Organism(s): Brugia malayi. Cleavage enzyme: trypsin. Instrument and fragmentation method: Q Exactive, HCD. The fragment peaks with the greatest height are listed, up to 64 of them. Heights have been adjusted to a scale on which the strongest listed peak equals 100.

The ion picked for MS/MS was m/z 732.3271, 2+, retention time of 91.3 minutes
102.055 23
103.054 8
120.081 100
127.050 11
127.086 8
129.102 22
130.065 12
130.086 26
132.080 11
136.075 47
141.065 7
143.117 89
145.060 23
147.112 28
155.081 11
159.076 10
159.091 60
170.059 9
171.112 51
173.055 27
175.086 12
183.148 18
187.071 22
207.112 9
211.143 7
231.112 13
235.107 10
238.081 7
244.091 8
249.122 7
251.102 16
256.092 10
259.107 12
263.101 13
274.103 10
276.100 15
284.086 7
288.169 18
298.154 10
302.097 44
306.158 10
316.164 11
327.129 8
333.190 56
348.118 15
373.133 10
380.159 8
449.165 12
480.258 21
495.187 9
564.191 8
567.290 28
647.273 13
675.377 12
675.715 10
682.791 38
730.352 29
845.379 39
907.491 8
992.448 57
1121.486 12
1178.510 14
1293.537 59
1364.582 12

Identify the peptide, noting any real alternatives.
VAN(+0.98)GEFDYSFWK
Match confidence: confident, 99%

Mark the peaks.
ion	m/z
Imm-F	120.081
a2	143.117
Imm-W	159.091
y10	1293.537
y7	992.448
y2	333.190
b2	171.112
Imm-Y	136.075
internal-N(+0.98)GE	302.097
y6	845.379
y11++	682.791
y5	730.352
y1	147.112
y4	567.290
internal-N(+0.98)G	173.055
y1-NH3	130.086
internal-N(+0.98)G-CO	145.060
Imm-E	102.055
y1-H2O	129.102
internal-AN(+0.98)	187.071
y3	480.258
internal-YS	251.102
y9	1178.510
internal-FD	263.101
y10++	647.273
internal-N(+0.98)GEF	449.165
y11	1364.582
y8	1121.486
y2-NH3	316.164
internal-AN(+0.98)-CO	159.076
internal-AN(+0.98)GE	373.133
internal-SF	235.107
internal-SF-CO	207.112
internal-AN(+0.98)G	244.091
internal-N(+0.98)GE-H2O	284.086

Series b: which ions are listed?
b2.

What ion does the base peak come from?
The peak at m/z 120.081 is assigned to Imm-F, which represents the immonium ion of phenylalanine.